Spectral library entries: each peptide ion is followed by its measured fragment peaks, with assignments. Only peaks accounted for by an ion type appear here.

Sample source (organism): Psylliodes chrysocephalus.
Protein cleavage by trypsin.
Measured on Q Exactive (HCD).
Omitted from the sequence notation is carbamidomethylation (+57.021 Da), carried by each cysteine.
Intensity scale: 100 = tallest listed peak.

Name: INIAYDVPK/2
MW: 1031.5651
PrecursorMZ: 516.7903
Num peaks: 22
72.0814 25 immonium V
84.0813 8 immonium K-NH3
86.0969 100 immonium L/I
87.0558 9 immonium N
88.0398 9 immonium D
129.1024 26 y1-H2O
130.0862 7 y1-NH3
136.0757 18 immonium Y
147.1126 20 y1
200.1394 15 a2
211.1075 10 b2-NH3
226.1550 5 y2-H2O
228.1342 47 b2
244.1654 35 y2
341.2189 5 b3
343.2347 6 y3
350.1338 6 int(AYD)
460.2508 15 y8 2+
621.3229 11 y5
692.3613 18 y6
805.4406 10 y7
919.4899 7 y8
Confidence: secure, 99%

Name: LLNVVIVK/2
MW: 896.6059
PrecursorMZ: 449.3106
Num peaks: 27
72.0815 8 immonium V
84.0814 3 immonium K-NH3
86.0969 100 immonium L/I
87.0558 2 immonium N
129.1023 8 y1-H2O
130.0863 4 y1-NH3
147.1127 10 y1
185.1646 3 int(VI-CO)
186.1236 4 int(NV-CO)
199.1804 62 a2
213.1593 3 int(VI)
214.1187 7 int(NV)
227.1753 14 b2
228.1351 3 int(LN)
246.1807 7 y2
312.2286 2 int(VVI)
313.1867 18 int(NVV)
327.2005 3 int(LNV)
341.2187 4 b3
359.2652 8 y3
426.2714 10 int(LNVV)
440.2868 1 b4
458.3338 7 y4
557.4032 4 y5
654.4157 1 y6-NH3
671.4458 19 y6
784.5291 4 y7
Confidence: secure, 99%